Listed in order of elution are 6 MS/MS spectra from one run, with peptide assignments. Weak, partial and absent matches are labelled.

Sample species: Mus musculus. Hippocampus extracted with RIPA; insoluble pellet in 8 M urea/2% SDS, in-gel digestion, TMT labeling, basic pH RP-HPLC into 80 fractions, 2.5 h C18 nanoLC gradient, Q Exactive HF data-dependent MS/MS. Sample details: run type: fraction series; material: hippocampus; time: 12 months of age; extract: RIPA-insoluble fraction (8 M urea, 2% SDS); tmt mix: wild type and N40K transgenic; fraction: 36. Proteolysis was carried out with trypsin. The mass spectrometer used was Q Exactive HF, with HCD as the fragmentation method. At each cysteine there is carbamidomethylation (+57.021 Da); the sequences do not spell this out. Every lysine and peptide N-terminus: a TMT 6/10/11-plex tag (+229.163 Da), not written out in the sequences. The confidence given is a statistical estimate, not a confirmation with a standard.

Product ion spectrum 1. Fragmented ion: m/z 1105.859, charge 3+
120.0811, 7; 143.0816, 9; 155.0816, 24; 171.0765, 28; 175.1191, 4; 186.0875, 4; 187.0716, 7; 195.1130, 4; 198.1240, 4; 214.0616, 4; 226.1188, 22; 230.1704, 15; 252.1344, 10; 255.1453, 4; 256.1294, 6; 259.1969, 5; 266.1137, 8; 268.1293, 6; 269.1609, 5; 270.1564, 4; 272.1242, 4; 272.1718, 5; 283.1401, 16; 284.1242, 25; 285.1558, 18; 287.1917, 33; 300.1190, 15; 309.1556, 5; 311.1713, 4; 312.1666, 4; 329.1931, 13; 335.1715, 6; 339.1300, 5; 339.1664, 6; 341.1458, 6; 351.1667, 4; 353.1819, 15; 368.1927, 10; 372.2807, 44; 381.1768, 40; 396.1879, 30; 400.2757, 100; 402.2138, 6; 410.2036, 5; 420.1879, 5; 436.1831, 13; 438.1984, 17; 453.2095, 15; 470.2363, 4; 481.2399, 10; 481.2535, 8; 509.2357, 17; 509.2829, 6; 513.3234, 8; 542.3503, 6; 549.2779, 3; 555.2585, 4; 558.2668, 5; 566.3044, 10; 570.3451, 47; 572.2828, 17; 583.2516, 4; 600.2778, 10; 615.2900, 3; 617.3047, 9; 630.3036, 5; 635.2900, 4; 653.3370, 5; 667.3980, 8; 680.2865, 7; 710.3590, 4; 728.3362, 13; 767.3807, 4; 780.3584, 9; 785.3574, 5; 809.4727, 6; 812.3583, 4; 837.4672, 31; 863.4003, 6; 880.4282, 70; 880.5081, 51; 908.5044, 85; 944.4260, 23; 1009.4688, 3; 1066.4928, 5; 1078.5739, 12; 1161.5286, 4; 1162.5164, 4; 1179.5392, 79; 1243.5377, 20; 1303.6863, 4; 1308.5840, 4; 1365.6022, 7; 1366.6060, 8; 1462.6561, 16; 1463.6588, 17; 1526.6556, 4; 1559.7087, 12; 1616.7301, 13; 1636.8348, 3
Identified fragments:
175.1191: y(1) +R
272.1718: y(2) +P
329.1931: y(3) +G
630.3036: y(6) +GPM[Oxidation]
944.4260: y(10)
1243.5377: y(13) +P[Oxidation]GE
1526.6556: y(16) +PGE
812.3583: y(17)++ +P
287.1917: b(1) +G
400.2757: b(2) +L
513.3234: b(3) +P[Oxidation]
570.3451: b(4) +G
667.3980: b(5) +P
837.4672: b(7) +P[Oxidation]G
908.5044: b(8) +A
1078.5739: b(10) +P[Oxidation]G
1303.6863: b(12) +PQ
255.1453: y(2)-NH3
312.1666: y(3)-NH3
509.2829: y(5)-CH4SO
566.3044: y(6)-CH4SO
653.3370: y(7)-CH4SO
710.3590: y(8)-CH4SO
767.3807: y(9)-CH4SO
880.4282: y(10)-CH4SO
1009.4688: y(11)-CH4SO
1066.4928: y(12)-CH4SO
1179.5392: y(13)-CH4SO
1308.5840: y(14)-CH4SO
1365.6022: y(15)-CH4SO
1462.6561: y(16)-CH4SO
1559.7087: y(17)-CH4SO
780.3584: y(17)-CH4SO++
1616.7301: y(18)-CH4SO
259.1969: a(1)
372.2807: a(2)
542.3503: a(4)
809.4727: a(7)
880.5081: a(8)
252.1344: internal-GPP
266.1137: internal-PGE-H2O
268.1293: internal-P[Oxidation]GP
283.1401: internal-GPQ
284.1242: internal-PGE
300.1190: internal-GEP[Oxidation]
309.1556: internal-GPPG
339.1664: internal-PP[Oxidation]GA
381.1768: internal-P[Oxidation]GPP[Oxidation]
396.1879: internal-P[Oxidation]GPQ
438.1984: internal-P[Oxidation]GPP[Oxidation]G
453.2095: internal-P[Oxidation]GPQG
509.2357: internal-P[Oxidation]GPP[Oxidation]GA
558.2668: internal-PQGFQ
600.2778: internal-P[Oxidation]GPQGF
615.2900: internal-PQGFQG
120.0811: immonium F
230.1704: cleaved tag
1366.6060: y(15)-CH4SO isotope
1463.6588: y(16)-CH4SO isotope
Proposed peptide: GLP[Oxidation]GPP[Oxidation]GAP[Oxidation]GPQGFQGPPGEP[Oxidation]GEP[Oxidation]GGSGPM[Oxidation]GPR
How sure: 55%
Alternatives: GLP[Oxidation]GPP[Oxidation]GAP[Oxidation]GPQGFQGPPGEP[Oxidation]GEP[Oxidation]GGSGP[Oxidation]MGPR (confidence 20%)

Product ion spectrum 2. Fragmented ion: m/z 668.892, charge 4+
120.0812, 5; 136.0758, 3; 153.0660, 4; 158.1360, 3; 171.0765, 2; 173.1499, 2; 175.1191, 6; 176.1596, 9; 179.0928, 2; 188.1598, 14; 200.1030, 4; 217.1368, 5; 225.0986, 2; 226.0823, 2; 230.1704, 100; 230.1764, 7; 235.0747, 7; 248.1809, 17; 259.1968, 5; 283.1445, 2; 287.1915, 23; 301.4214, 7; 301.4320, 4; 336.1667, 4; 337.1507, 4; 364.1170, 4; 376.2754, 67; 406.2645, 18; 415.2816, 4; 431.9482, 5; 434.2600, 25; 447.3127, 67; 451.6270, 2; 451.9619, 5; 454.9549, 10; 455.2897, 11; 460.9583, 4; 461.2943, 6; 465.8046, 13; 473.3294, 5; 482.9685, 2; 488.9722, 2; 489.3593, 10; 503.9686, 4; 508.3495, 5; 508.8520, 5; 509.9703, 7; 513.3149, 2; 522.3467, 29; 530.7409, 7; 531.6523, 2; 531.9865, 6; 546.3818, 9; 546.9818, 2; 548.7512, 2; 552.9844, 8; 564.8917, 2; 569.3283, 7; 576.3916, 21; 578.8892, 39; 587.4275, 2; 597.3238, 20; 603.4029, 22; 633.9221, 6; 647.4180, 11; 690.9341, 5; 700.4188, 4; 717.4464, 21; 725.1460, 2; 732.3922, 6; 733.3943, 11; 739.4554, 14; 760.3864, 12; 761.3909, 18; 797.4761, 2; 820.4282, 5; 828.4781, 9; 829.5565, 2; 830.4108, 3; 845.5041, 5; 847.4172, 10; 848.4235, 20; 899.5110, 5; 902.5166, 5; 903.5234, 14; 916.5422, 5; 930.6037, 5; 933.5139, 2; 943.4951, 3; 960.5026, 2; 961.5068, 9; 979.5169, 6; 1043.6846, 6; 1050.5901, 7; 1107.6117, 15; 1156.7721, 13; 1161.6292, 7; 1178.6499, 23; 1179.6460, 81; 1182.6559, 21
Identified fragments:
376.2754: y(1) +K
447.3127: y(2) +A
546.3818: y(3) +V
603.4029: y(4) +G
717.4464: y(5) +N
845.5041: y(6) +Q
916.5422: y(7) +A
587.4275: b(1) +K
829.5565: b(3) +LE
415.2816: b(3)++
930.6037: b(4) +T
465.8046: b(4)++
1043.6846: b(5) +L
522.3467: b(5)++
1156.7721: b(6) +L
578.8892: b(6)++
647.4180: b(7)++ +H
431.9482: b(7)+++
690.9341: b(8)++ +S
460.9583: b(8)+++
509.9703: b(9)+++ +M[Oxidation]
552.9844: b(10)+++ +E
700.4188: y(5)-NH3
828.4781: y(6)-NH3
899.5110: y(7)-NH3
364.1170: internal-SM[Oxidation]E
230.1704: cleaved tag
461.2943: b(8)+++ isotope
Proposed peptide: KLETLLHSM[Oxidation]EVAQNGVAK isolated at M+1
How sure: 99%
Alternatives: none close

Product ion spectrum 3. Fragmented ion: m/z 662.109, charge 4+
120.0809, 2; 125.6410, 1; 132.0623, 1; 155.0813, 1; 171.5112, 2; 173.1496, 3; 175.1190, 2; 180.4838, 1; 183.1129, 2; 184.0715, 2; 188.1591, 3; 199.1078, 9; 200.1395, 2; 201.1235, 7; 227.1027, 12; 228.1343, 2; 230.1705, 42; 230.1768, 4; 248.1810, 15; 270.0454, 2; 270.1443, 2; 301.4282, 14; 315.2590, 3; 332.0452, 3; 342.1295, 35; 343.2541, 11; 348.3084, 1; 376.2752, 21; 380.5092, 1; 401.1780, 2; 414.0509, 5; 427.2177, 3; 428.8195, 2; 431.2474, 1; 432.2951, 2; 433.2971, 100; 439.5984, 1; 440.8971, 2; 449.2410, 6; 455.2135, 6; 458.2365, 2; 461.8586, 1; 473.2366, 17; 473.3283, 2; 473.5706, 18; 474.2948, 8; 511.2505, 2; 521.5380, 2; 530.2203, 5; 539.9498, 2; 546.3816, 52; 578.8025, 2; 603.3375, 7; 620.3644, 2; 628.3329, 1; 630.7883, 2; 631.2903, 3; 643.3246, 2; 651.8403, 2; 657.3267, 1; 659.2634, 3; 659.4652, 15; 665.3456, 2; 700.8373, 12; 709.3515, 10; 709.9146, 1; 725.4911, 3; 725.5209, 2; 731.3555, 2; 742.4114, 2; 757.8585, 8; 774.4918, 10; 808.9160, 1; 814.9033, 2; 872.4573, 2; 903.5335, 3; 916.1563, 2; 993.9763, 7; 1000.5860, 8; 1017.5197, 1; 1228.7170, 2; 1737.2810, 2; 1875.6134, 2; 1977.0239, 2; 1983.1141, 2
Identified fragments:
376.2752: y(1) +K
433.2971: y(2) +G
546.3816: y(3) +L
659.4652: y(4) +I
774.4918: y(5) +D
903.5335: y(6) +E
1000.5860: y(7) +P
343.2541: b(1) +L
474.2948: b(2) +M
603.3375: b(3) +E
1017.5197: b(6) +REE
651.8403: b(8)++ +RE
709.3515: b(9)++ +N[Deamidated]
473.2366: b(9)+++
511.2505: b(10)+++ +N
742.4114: b(4)-NH3
578.8025: b(7)-NH3++
643.3246: b(8)-NH3++
700.8373: b(9)-NH3++
757.8585: b(10)-NH3++
315.2590: a(1)
199.1078: internal-PE-CO
200.1395: internal-NL-CO
227.1027: internal-PE
228.1343: internal-NL
342.1295: internal-PED
401.1780: internal-REN[Deamidated]
455.2135: internal-LPED
530.2203: internal-EREN[Deamidated]
230.1705: cleaved tag
473.5706: b(9)+++ isotope
Proposed peptide: LMEREEREN[Deamidated]NLPEDILGK isolated at M+1
How sure: 85%
Alternatives: none close

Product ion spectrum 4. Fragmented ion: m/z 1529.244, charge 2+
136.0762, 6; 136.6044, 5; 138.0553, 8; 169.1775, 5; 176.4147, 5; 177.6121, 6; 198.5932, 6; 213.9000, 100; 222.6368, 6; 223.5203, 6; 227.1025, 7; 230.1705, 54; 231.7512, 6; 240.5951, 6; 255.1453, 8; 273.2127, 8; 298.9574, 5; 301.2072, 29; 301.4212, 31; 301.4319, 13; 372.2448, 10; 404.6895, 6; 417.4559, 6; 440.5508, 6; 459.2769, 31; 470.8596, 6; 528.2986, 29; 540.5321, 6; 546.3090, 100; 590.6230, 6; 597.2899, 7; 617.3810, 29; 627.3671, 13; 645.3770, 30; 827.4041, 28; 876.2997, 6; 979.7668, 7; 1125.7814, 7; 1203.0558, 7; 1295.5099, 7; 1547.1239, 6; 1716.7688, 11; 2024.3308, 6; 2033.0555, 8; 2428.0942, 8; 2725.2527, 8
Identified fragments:
827.4041: y(6)
301.2072: b(1) +A
372.2448: b(2) +A
459.2769: b(3) +S
546.3090: b(4) +S
645.3770: b(5) +V
255.1453: y(2)-NH3
528.2986: b(4)-H2O
627.3671: b(5)-H2O
273.2127: a(1)
617.3810: a(5)
227.1025: internal-PE
597.2899: internal-PETPTA
136.0762: immonium Y
230.1705: cleaved tag
Proposed peptide: AASSVPETPTAVPAASSSSWDTYYQPR isolated at M+2
How sure: 60%
Alternatives: none close

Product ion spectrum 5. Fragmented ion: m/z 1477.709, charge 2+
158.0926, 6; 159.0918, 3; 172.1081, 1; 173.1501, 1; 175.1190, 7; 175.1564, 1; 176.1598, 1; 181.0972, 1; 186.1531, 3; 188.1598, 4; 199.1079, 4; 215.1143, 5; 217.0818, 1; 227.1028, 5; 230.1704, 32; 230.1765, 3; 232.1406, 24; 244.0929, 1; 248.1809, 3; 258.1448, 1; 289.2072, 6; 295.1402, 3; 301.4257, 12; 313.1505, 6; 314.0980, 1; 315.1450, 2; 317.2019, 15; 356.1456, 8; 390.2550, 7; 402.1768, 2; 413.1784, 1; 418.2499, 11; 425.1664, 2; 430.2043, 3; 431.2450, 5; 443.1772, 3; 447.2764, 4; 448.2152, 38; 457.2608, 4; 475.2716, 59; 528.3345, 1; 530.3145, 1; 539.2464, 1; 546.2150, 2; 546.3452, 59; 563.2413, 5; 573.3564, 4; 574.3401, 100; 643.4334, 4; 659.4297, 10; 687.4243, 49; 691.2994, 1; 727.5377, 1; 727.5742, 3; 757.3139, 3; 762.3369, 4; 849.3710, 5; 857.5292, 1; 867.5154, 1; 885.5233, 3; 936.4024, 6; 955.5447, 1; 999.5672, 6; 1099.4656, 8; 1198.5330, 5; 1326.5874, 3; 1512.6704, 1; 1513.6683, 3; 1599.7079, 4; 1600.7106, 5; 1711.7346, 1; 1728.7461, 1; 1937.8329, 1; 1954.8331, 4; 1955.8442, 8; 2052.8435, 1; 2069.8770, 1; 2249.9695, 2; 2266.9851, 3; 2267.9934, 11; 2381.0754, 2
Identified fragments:
175.1190: y(1) +R
232.1406: y(2) +G
448.2152: y(4) +SE
563.2413: y(5) +D
691.2994: y(6) +Q
762.3369: y(7) +A
849.3710: y(8) +S
936.4024: y(9) +S
1099.4656: y(10) +Y
1198.5330: y(11) +V
1326.5874: y(12) +Q
1512.6704: y(13) +W
1599.7079: y(14) +S
1728.7461: y(15) +E
1954.8331: y(17) +PE
2266.9851: y(20) +PTN
317.2019: b(1) +S
418.2499: b(2) +T
475.2716: b(3) +G
574.3401: b(4) +V
687.4243: b(5) +L
885.5233: b(7) +PT
999.5672: b(8) +N
158.0926: y(1)-NH3
215.1143: y(2)-NH3
430.2043: y(4)-H2O
546.2150: y(5)-NH3
1711.7346: y(15)-NH3
2249.9695: y(20)-NH3
457.2608: b(3)-H2O
867.5154: b(7)-H2O
289.2072: a(1)
390.2550: a(2)
447.2764: a(3)
546.3452: a(4)
659.4297: a(5)
857.5292: a(7)
181.0972: internal-PT-H2O
199.1079: internal-PT
217.0818: internal-ES
227.1028: internal-PE
244.0929: internal-QD
258.1448: internal-TGV
295.1402: internal-PTN-H2O
313.1505: internal-PTN
315.1450: internal-WQ
356.1456: internal-PEE
402.1768: internal-SWQ
443.1772: internal-PEES
539.2464: internal-PTNPE
757.3139: internal-PEESWQ
159.0918: immonium W
230.1704: cleaved tag
1513.6683: y(13) isotope
1600.7106: y(14) isotope
1955.8442: y(17) isotope
2267.9934: y(20) isotope
Proposed peptide: STGVLPTNPEESWQVYSSAQDSEGR isolated at M+1
How sure: 99%
Alternatives: none close

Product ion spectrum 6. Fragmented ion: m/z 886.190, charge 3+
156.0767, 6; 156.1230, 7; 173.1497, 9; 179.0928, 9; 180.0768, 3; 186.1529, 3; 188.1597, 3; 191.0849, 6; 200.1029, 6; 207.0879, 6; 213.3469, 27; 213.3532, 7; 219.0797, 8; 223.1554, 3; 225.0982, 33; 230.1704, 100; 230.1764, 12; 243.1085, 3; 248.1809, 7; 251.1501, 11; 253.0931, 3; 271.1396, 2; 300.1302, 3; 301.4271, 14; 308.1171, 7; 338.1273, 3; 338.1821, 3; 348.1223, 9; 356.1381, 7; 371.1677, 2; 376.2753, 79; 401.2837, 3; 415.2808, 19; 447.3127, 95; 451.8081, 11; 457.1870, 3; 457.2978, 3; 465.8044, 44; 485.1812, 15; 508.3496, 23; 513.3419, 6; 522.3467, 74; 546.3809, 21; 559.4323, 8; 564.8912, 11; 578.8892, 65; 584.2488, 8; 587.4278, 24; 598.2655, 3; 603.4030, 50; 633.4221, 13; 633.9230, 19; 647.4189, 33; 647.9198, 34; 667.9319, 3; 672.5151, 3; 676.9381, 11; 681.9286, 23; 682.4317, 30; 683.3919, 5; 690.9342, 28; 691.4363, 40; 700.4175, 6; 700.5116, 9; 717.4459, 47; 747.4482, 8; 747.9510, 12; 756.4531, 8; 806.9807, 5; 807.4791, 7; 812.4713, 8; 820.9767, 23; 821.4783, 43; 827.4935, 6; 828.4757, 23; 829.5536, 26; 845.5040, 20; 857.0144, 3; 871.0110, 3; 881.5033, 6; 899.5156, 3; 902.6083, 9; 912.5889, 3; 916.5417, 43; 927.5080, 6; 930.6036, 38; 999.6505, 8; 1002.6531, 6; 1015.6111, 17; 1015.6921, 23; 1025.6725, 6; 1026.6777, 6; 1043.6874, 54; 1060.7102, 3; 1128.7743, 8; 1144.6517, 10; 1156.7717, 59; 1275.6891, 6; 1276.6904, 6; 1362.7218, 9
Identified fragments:
376.2753: y(1) +K
447.3127: y(2) +A
546.3809: y(3) +V
603.4030: y(4) +G
717.4459: y(5) +N
845.5040: y(6) +Q
916.5417: y(7) +A
1015.6111: y(8) +V
1144.6517: y(9) +E
1275.6891: y(10) +M
1362.7218: y(11) +S
587.4278: b(1) +K
700.5116: b(2) +L
829.5536: b(3) +E
415.2808: b(3)++
930.6036: b(4) +T
465.8044: b(4)++
1043.6874: b(5) +L
522.3467: b(5)++
1156.7717: b(6) +L
578.8892: b(6)++
647.4189: b(7)++ +H
690.9342: b(8)++ +S
756.4531: b(9)++ +M
820.9767: b(10)++ +E
700.4175: y(5)-NH3
828.4757: y(6)-NH3
899.5156: y(7)-NH3
912.5889: b(4)-H2O
1025.6725: b(5)-H2O
513.3419: b(5)-H2O++
681.9286: b(8)-H2O++
747.4482: b(9)-H2O++
559.4323: a(1)
672.5151: a(2)
902.6083: a(4)
1015.6921: a(5)
1128.7743: a(6)
191.0849: internal-SM-CO
200.1029: internal-AQ
207.0879: internal-HS-H2O
219.0797: internal-SM
223.1554: internal-LH-CO
225.0982: internal-HS
243.1085: internal-QN
251.1501: internal-LH
271.1396: internal-NGV
300.1302: internal-QNG
338.1273: internal-HSM-H2O
338.1821: internal-LHS
348.1223: internal-SME
356.1381: internal-HSM
371.1677: internal-AQNG
485.1812: internal-HSME
230.1704: cleaved tag
647.9198: b(7)++ isotope
682.4317: b(8)-H2O++ isotope
691.4363: b(8)++ isotope
747.9510: b(9)-H2O++ isotope
821.4783: b(10)++ isotope
1026.6777: b(5)-H2O isotope
1276.6904: y(10) isotope
Proposed peptide: KLETLLHSMEVAQNGVAK isolated at M+1
How sure: 99%
Alternatives: none close